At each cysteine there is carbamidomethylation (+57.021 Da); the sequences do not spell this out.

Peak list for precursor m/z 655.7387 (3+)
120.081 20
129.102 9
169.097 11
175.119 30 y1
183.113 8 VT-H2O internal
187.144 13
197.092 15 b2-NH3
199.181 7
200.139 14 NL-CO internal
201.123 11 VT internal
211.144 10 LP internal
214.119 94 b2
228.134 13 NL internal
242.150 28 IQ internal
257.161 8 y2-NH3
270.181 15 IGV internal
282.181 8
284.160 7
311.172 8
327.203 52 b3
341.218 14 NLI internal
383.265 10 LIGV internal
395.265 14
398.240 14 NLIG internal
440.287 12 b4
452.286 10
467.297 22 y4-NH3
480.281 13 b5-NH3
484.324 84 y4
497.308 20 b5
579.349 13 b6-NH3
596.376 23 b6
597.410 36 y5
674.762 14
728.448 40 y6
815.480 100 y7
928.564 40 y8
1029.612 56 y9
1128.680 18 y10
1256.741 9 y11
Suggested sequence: VNLIGVIQVTLSMLPLVR
Certainty: confident
Calculated mass: 1964.1856 Da
Precursor mass error: +4.4 ppm
Intensity explained: 87%
Observed mass: 1964.194 Da
Order not shown by the fragments: V1-N2, P15-V17

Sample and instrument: The sample material stems from Homo sapiens. Recorded for this sample: clinical group: histologically normal; time: adult; material: liver; extract: SDS-PAGE gel protein fractionation; method: gel fractionation, LTQ Orbitrap Elite; fraction: 16. The proteins underwent trypsin digestion. Acquired with HCD fragmentation.